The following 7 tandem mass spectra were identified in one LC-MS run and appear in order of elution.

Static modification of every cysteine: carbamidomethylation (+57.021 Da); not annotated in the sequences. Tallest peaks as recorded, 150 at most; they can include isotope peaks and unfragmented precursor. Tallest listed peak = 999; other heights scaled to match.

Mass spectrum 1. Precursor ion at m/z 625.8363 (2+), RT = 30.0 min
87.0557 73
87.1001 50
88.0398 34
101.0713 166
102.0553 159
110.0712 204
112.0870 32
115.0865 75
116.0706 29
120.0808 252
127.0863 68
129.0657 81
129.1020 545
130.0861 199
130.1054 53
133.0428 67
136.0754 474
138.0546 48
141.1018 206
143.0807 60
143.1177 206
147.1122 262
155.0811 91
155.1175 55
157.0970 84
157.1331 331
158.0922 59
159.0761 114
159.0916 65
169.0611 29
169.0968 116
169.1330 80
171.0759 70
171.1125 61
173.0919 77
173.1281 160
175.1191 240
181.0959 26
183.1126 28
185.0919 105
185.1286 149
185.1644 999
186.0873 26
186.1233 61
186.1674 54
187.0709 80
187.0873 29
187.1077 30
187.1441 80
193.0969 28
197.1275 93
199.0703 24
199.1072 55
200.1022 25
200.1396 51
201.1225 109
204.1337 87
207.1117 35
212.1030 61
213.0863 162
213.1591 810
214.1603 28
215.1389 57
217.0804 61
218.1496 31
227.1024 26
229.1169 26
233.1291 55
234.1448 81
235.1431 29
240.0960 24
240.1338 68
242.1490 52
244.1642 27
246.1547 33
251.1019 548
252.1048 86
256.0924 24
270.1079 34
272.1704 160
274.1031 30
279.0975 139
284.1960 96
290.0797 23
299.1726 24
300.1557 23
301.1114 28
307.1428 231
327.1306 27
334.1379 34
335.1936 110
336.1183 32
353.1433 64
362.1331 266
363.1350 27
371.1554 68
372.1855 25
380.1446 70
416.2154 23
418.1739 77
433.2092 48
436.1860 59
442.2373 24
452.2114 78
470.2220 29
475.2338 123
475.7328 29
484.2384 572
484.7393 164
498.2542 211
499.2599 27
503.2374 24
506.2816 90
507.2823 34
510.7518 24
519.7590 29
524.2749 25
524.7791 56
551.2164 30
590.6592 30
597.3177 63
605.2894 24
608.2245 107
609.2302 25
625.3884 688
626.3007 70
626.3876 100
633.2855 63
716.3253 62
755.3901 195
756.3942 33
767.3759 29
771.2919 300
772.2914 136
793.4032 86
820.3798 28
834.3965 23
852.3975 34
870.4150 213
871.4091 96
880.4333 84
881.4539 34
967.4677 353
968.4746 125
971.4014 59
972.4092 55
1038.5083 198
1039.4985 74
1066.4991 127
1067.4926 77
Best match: VIAPDGTVYTSK - very strong, 99%
Assignments: a2 at 185.16, b2 at 213.16, y9 2+ at 484.24, y1-H2O at 129.10, Y immonium at 136.08, y9 at 967.47, y1 at 147.11, y8 at 870.42, y4 at 498.25, y1-NH3 at 130.09, y10 at 1038.51, y7 at 755.39, y9 2+ 13C at 484.74, y9 13C at 968.47, y9-H2O 2+ at 475.23, y3 at 335.19, b3 at 284.20, y2 at 234.14, internal PDGT at 371.16, y5 at 597.32, internal PDGTVY at 633.29, a2 13C at 186.17, y1-H2O 13C at 130.11, D immonium at 88.04, internal PDG at 270.11, y7 13C at 756.39, internal DGT at 274.10, internal PDGTV at 470.22, y10 2+ at 519.76, y9-H2O 2+ 13C at 475.73, b2 13C at 214.16, y4 13C at 499.26, internal DGT-H2O at 256.09, y10-H2O 2+ at 510.75

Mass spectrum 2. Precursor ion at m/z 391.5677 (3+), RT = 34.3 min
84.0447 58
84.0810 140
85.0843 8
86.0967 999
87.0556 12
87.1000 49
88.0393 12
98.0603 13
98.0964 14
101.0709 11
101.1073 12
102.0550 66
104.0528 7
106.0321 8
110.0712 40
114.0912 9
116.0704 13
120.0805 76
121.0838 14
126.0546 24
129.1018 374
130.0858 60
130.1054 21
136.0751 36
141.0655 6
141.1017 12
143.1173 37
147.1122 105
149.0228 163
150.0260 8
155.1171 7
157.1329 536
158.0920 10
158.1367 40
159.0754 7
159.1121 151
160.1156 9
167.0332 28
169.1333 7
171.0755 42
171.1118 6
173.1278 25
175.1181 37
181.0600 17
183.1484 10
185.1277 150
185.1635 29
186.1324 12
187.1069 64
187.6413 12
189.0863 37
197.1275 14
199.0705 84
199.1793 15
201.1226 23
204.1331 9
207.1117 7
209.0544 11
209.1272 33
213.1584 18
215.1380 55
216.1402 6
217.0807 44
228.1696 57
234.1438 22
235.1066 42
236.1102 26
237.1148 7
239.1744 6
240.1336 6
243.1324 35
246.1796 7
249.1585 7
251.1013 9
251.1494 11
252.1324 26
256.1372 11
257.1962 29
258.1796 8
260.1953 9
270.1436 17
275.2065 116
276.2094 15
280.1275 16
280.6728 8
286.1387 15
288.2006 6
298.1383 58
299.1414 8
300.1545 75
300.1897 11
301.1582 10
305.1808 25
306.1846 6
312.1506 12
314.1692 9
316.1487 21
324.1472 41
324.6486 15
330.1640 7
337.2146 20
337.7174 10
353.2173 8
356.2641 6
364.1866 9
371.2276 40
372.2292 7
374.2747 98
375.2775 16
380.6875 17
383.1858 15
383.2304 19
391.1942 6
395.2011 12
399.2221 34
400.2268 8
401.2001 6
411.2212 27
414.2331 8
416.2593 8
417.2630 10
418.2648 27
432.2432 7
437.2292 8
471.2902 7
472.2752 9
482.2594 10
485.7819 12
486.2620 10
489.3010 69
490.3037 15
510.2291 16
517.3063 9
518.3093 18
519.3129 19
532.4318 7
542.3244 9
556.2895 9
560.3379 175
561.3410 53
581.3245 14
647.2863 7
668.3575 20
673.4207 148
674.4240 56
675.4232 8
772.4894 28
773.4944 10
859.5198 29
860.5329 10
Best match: ALESVLADVKK - very strong, 99%
Assignments: L/I immonium at 86.10, a2 at 157.13, y1-H2O at 129.10, y5 at 560.34, internal SV-CO at 159.11, b2 at 185.13, y6 at 673.42, K-NH3 immonium at 84.08, y2 at 275.21, y1 at 147.11, y3 at 374.27, internal ES-H2O at 199.07, internal LAD at 300.15, y4 at 489.30, E immonium at 102.06, internal SV at 187.11, y1-NH3 at 130.09, internal ESV-H2O at 298.14, E-H2O immonium at 84.04, internal VK at 228.17, y6 13C at 674.42, internal LE-CO at 215.14, y5 13C at 561.34, L/I immonium 13C at 87.10, internal ES at 217.08, a2 13C at 158.14, internal SVLA at 371.23, internal ES-CO at 189.09, internal LE at 243.13, internal VLAD at 399.22, y8 at 859.52, internal VL-CO at 185.16, y2-H2O at 257.20, y7 at 772.49, internal ESV at 316.15, y1-H2O 13C at 130.11, y6 2+ at 337.21, internal VL at 213.16, y3 13C at 375.28, y4 13C at 490.30, internal ADV at 286.14, y2 13C at 276.21, D immonium at 88.04, K immonium at 101.11, y3 2+ at 187.64, b2 13C at 186.13, y9-H2O 2+ at 485.78, internal SVL at 300.19, b5-H2O at 482.26, y6 2+ 13C at 337.72, y7 13C at 773.49, internal LAD 13C at 301.16, internal SV-CO 13C at 160.12, y5-H2O at 542.32, y4-NH3 at 472.28, b3 at 314.17, internal ADVK at 414.23, y5 2+ at 280.67, y2-NH3 at 258.18, K-NH3 immonium 13C at 85.08, internal ESV-H2O 13C at 299.14, internal VLAD 13C at 400.23, y6 13C2 at 675.42, internal SVLA 13C at 372.23, y4-H2O at 471.29, internal LES at 330.16, b4 at 401.20, y3-H2O at 356.26, internal LE-CO 13C at 216.14

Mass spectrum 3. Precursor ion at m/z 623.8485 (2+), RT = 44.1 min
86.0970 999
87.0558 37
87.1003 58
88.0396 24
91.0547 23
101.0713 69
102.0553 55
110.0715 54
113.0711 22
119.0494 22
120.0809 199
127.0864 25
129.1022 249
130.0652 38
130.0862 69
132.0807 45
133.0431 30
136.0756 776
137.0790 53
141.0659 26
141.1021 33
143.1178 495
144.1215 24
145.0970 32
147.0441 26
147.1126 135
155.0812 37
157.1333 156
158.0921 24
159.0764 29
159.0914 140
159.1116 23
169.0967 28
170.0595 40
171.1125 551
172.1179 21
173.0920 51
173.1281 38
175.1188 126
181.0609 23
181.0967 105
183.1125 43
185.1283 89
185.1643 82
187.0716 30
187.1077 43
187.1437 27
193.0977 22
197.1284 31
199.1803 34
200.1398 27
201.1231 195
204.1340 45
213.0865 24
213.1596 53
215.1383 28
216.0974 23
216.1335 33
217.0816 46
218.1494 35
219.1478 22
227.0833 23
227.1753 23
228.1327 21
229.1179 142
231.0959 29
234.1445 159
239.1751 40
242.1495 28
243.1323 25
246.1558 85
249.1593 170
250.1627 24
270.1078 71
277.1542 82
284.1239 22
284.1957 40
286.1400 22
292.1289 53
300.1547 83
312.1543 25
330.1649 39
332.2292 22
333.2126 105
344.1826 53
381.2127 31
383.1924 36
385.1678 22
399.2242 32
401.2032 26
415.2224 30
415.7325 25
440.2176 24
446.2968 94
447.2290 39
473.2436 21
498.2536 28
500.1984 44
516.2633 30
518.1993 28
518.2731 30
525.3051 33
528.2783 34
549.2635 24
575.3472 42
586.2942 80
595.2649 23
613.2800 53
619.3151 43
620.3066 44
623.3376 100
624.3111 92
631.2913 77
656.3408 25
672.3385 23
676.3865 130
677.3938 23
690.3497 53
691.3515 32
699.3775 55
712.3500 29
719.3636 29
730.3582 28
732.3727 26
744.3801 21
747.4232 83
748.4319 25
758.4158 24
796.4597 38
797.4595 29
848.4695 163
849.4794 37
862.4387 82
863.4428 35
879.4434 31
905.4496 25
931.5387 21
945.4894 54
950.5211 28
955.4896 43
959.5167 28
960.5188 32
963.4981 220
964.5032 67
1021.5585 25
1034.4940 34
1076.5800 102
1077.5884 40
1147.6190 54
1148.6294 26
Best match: VALDTATELVSK - very strong, 99%
Assignments: L/I immonium at 86.10, b2 at 171.11, a2 at 143.12, y1-H2O at 129.10, y9 at 963.50, internal LD-CO at 201.12, y8 at 848.47, y2 at 234.14, internal AL-CO at 157.13, internal LD at 229.12, y1 at 147.11, y6 at 676.39, y3 at 333.21, y10 at 1076.58, y4 at 446.30, internal AL at 185.13, internal ALD at 300.15, y7 at 747.42, internal LV-CO at 185.16, y1-NH3 at 130.09, y9 13C at 964.50, L/I immonium 13C at 87.10, E immonium at 102.06, y11 at 1147.62, y9-H2O at 945.49, internal TEL at 344.18, internal LV at 213.16, internal TA at 173.09, internal DT at 217.08, internal VS at 187.11, b3 at 284.20, y10 13C at 1077.59, internal LDT at 330.16, internal TA-H2O at 155.08, y8 13C at 849.48, y2-H2O at 216.13, internal TA-CO at 145.10, b4 at 399.22, b4-H2O at 381.21, internal TE at 231.10, internal VS-H2O at 169.10, internal EL-CO at 215.14, y11 13C at 1148.63, internal ALDT at 401.20, internal LDT-H2O at 312.15, y7 13C at 748.43, y8-H2O 2+ at 415.73, internal EL at 243.13, internal TE-H2O at 213.09, D immonium at 88.04, a2 13C at 144.12, y6 13C at 677.39, internal VS-CO at 159.11, y9-H2O 2+ at 473.24, b2 13C at 172.12

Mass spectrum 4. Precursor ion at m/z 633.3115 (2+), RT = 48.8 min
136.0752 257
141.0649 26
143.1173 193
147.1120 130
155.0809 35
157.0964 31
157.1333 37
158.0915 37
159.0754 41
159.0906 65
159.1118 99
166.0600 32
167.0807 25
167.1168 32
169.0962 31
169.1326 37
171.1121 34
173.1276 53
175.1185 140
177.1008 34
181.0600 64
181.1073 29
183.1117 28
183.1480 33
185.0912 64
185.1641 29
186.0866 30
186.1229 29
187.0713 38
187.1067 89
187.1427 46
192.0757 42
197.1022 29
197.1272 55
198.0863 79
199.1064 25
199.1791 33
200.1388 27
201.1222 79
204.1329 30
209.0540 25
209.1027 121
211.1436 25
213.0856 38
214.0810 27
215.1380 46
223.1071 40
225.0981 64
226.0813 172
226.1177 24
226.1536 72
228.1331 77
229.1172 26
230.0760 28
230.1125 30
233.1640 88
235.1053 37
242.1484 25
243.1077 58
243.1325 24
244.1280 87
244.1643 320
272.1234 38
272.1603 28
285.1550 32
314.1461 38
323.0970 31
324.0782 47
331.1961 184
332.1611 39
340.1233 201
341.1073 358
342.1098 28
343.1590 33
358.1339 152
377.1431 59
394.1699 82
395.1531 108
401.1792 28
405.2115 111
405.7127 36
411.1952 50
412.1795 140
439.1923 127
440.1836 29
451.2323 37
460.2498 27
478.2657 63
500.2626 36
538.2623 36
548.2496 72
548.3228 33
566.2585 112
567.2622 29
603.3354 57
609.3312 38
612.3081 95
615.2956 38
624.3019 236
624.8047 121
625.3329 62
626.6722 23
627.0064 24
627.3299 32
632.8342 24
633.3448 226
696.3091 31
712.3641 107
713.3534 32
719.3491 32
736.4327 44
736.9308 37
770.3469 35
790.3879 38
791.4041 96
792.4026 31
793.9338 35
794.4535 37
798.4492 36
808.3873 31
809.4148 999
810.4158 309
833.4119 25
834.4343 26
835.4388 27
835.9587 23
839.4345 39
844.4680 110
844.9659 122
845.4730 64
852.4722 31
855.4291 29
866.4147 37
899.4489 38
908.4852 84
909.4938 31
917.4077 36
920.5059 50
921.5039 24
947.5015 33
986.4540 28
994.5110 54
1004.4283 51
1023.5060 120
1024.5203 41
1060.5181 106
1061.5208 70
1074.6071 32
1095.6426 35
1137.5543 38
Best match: QNDVPSFFSPK - very strong, 99%
Assignments: y7 at 809.41, b3-NH3 at 341.11, y2 at 244.16, y7 13C at 810.42, precursor-H2O 2+ at 624.30, b3-H2O at 340.12, y3 at 331.20, b2-NH3 at 226.08, b3 at 358.13, y1 at 147.11, b4-H2O at 439.19, precursor-H2O 2+ 13C at 624.80, y9 at 1023.51, internal PSFFS at 566.26, y7 2+ at 405.21, y6 at 712.36, y7-H2O at 791.40, y8 at 908.49, y2-H2O at 226.15, internal PS at 185.09, b2-H2O at 225.10, y4 at 478.27, y5 at 625.33, b2 at 243.11, internal VP at 197.13, internal PSF at 332.16, y10 at 1137.55, internal PSF-H2O at 314.15, internal VP-CO at 169.13, internal SF at 235.11, b8-H2O at 917.41, y7 2+ 13C at 405.71, b7-H2O at 770.35, internal PS-CO at 157.10, y7-H2O 13C at 792.40, y8 13C at 909.49, internal PSFFS 13C at 567.26, internal ND at 230.08, b3-NH3 13C at 342.11, y4-H2O at 460.25, internal PS-H2O at 167.08

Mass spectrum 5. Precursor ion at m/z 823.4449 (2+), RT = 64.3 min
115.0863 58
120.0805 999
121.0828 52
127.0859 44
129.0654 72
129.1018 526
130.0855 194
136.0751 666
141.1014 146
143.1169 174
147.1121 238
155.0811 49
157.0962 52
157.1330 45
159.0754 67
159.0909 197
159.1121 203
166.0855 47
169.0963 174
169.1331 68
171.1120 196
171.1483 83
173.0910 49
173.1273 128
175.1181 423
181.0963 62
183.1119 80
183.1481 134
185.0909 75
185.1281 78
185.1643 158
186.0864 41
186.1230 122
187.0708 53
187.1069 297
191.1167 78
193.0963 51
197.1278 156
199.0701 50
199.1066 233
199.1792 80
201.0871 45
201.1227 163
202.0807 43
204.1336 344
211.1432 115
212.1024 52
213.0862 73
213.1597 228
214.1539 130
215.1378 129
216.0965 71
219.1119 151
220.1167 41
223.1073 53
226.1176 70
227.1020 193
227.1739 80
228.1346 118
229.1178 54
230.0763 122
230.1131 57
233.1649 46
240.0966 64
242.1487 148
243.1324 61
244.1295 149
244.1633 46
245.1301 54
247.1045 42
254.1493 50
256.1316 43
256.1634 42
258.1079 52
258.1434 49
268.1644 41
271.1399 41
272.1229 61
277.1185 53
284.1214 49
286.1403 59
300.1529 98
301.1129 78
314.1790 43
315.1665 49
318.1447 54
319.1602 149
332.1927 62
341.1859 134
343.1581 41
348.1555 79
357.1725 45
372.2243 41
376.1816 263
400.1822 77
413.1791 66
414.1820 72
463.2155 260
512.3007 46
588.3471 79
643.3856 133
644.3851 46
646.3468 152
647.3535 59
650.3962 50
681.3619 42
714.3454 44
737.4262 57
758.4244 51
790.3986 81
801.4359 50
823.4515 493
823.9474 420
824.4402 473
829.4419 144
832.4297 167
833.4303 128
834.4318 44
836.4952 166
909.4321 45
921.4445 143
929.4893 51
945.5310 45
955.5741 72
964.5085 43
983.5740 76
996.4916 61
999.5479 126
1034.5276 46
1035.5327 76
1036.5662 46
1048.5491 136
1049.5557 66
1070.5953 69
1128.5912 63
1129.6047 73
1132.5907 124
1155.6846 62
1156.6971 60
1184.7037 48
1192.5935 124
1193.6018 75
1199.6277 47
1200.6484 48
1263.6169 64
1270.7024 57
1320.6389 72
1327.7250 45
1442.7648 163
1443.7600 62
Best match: VLLGASALMSDGSVLGR - strong, 85%
Assignments: precursor 2+ at 823.45, y1 at 175.12, precursor 2+ 13C at 823.95, b2 at 213.16, a2 at 185.16, y9 at 921.44, y12 at 1192.59, y8 at 790.40, y6 at 588.35, y12 13C at 1193.60, y14 at 1320.64, y13 at 1263.62, y10 at 1034.53

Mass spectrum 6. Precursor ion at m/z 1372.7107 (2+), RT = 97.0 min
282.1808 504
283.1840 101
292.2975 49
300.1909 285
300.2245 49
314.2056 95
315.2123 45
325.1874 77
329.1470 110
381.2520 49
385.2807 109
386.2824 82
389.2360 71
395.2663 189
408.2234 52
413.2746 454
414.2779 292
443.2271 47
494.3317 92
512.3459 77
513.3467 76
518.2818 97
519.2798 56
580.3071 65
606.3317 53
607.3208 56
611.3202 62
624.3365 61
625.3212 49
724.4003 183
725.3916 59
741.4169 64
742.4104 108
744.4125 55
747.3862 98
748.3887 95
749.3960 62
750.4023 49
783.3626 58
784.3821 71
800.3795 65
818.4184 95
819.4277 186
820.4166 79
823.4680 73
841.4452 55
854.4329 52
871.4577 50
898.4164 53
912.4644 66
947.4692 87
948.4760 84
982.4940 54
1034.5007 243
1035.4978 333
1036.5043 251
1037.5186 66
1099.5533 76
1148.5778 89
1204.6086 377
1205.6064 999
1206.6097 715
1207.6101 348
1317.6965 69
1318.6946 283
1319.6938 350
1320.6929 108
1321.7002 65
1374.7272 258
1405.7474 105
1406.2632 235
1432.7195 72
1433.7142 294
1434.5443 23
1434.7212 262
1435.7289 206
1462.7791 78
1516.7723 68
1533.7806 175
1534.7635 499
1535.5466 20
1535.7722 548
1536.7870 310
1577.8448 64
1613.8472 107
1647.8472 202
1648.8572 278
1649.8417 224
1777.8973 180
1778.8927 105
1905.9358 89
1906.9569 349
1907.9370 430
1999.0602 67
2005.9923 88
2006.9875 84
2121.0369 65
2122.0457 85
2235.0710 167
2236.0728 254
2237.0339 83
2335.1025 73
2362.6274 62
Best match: VTVLVNDVEELTDIGLSEATQELEK - very strong, 99%
Assignments: b3-H2O at 282.18, b4 at 413.27, y11 at 1204.61, b3 at 300.19, y9 at 1034.50, b4-H2O at 395.27, b7-NH3 at 724.40, y14 at 1533.78, internal VND at 329.15, a4 at 385.28, b3-H2O 13C at 283.18, y6 at 747.39, y4 at 518.28, y7 at 818.42, internal TVL at 314.21, y6 13C at 748.39, b5-H2O at 494.33, y8 at 947.47, y8 13C at 948.48, b5 at 512.35, b8-NH3 at 823.47, y13 at 1432.72, y3 at 389.24, y12 at 1317.70, b7 at 741.42, y6 13C2 at 749.40, y6 13C3 at 750.40, internal TVL 13C at 315.21

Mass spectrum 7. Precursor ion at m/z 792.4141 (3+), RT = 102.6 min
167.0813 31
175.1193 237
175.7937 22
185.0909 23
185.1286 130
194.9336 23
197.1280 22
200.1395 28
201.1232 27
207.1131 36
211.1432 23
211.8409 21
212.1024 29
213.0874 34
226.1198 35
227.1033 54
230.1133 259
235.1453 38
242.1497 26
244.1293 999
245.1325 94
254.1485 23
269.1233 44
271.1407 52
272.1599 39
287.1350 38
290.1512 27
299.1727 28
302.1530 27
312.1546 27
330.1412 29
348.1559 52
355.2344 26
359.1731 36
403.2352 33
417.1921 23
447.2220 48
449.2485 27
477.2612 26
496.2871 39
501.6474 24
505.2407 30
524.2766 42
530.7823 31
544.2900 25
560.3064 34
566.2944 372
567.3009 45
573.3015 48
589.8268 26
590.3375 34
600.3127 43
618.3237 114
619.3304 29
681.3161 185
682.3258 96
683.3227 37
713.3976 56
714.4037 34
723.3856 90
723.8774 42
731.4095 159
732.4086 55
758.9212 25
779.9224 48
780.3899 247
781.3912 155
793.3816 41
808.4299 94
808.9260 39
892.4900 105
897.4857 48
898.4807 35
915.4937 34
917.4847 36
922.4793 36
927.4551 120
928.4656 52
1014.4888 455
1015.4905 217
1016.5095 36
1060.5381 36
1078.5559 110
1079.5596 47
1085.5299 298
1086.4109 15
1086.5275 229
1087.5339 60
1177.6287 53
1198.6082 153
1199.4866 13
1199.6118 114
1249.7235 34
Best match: LAGSAAFIPSYVLASFVDYVER - very strong, 99%
Assignments: y8 at 1014.49, y4 at 566.29, y9 at 1085.53, internal SAA at 230.11, y6 at 780.39, y1 at 175.12, y9 13C at 1086.53, y8 13C at 1015.49, y5 at 681.32, b8 at 731.41, y6 13C at 781.39, y10 at 1198.61, b2 at 185.13, y7 at 927.46, b7 at 618.32, y10 13C at 1199.61, b11 at 1078.56, y5 13C at 682.33, y9 13C2 at 1087.53, b8-H2O at 713.40, b8 13C at 732.41, b12 at 1177.63, y7 13C at 928.47, internal PSY at 348.16, internal PSYV at 447.22, b10-H2O at 897.49, b11 13C at 1079.56, y4 13C at 567.30, b7-H2O at 600.31, internal LAS at 272.16, y2-NH3 at 287.14, b11-H2O at 1060.54, b10 at 915.49, b8-H2O 13C at 714.40, internal PSYVL at 560.31, internal AAFI at 403.24, internal PS-H2O at 167.08, b7 13C at 619.33, internal SAA-H2O at 212.10, internal AAF at 290.15, b3 at 242.15, internal PS at 185.09, internal LAS-H2O at 254.15, internal IP at 211.14

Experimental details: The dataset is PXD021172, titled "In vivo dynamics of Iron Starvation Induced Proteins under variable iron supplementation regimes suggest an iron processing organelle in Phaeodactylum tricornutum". Sample origin: Phaeodactylum tricornutum. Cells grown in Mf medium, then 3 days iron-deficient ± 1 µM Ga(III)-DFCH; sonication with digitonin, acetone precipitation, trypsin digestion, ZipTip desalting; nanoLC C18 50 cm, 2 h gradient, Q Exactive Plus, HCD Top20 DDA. The sample: material: cells. Digestion was done with trypsin. MS/MS acquired on Q Exactive Plus.